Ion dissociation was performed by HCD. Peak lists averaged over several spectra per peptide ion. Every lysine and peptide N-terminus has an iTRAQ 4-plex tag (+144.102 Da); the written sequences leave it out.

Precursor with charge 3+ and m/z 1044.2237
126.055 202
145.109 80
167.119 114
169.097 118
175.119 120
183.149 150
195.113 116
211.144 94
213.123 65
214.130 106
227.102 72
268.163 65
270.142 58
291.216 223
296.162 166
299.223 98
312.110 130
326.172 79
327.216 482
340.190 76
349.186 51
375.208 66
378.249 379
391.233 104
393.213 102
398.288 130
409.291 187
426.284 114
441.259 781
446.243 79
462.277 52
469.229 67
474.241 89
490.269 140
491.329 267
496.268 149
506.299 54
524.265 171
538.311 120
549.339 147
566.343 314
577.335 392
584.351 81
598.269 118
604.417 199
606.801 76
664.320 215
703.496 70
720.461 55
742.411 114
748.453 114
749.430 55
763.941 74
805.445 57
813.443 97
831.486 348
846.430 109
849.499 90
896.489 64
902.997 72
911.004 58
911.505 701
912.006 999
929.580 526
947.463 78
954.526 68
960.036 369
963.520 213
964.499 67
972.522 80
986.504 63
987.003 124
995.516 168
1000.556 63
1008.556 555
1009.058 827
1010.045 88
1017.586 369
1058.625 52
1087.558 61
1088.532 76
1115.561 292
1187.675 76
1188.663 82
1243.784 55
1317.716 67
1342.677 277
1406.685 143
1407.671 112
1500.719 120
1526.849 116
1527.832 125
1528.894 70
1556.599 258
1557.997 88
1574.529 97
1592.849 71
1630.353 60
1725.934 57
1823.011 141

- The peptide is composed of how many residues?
  A total of 26 residues.

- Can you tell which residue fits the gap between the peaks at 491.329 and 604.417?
  Subtraction gives 113.088, which matches the residue mass of leucine or isoleucine (L/I) (113.084).

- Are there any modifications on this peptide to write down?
  Yep: phosphorylation on S3.

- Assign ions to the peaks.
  {"y1": 291.216, "y2": 378.249, "y3": 491.329, "y4": 604.417, "y5": 703.496, "y7": 929.580, "y8": 1058.625, "y9": 1187.675, "y12": 1526.849, "y12++": 763.941, "y15++": 911.505, "y16++": 960.036, "y17++": 1008.556, "b6": 846.430, "b7": 947.463, "b9": 1115.561, "y13-H2O++": 805.445, "y15-NH3++": 902.997, "b3-H3PO4": 441.259, "b4-H3PO4": 538.311, "b6-H3PO4": 748.453, "b7-H3PO4": 849.499, "b9-H3PO4": 1017.586, "a9": 1087.558, "internal TPA": 270.142, "internal PPT": 296.162, "internal PEV": 326.172, "internal PLE": 340.190, "internal PPPT": 393.213, "internal PLEE": 469.229, "internal PPPPT": 490.269, "internal PPLTP": 506.299, "internal PPLTPA": 577.335, "internal PLEEE": 598.269, "intact tag": 145.109, "y15++ iso1": 912.006, "y17++ iso1": 1009.058, "y9 iso1": 1188.663, "y12 iso1": 1527.832}

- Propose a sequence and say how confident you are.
  NLS(ph)PPLTPAPPPPTPLEEEPEVLLSK (0.98)

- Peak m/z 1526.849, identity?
  Identity of m/z 1526.849: y12 - the last 12 residues (PLEEEPEVLLSK), charge 1+.

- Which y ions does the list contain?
  y1, y2, y3, y4, y5, y7, y8, y9, y12, y15, y16 and y17.

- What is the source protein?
  Rho GTPase-activating protein 31 (Arhgap31, A6X8Z5), residues 763 to 788.